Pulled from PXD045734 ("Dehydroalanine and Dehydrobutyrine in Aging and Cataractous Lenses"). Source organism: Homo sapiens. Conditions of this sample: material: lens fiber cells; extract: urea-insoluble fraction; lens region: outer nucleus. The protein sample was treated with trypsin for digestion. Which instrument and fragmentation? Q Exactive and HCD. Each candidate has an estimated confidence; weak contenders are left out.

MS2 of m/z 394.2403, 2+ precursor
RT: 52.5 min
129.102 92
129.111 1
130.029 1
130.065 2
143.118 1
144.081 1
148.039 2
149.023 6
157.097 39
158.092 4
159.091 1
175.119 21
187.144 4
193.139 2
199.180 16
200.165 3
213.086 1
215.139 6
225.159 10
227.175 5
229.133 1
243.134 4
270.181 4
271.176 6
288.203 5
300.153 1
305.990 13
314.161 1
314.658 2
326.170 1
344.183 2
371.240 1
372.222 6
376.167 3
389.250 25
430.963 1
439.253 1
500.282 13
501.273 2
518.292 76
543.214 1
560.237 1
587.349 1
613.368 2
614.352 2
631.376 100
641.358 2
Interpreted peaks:
- 389.250: y4
- 518.292: y5 +E
- 631.376: y6 +L
- 157.097: b1 +[Carbamidomethyl]-V
- 270.181: b2 +L
- 641.358: b6
- 371.240: y4-H2O
- 372.222: y4-NH3
- 500.282: y5-H2O
- 613.368: y6-H2O
- 614.352: y6-NH3
- 129.102: a1
- 215.139: int LE-CO
- 243.134: int LE
- 300.153: int LEG
Candidates:
1. [Carbamidomethyl]-VLEGKGK | possible, 45%
2. [Carbamidomethyl]-VLGEKGK | unlikely, 15%
The order of two neighbouring residues is in doubt.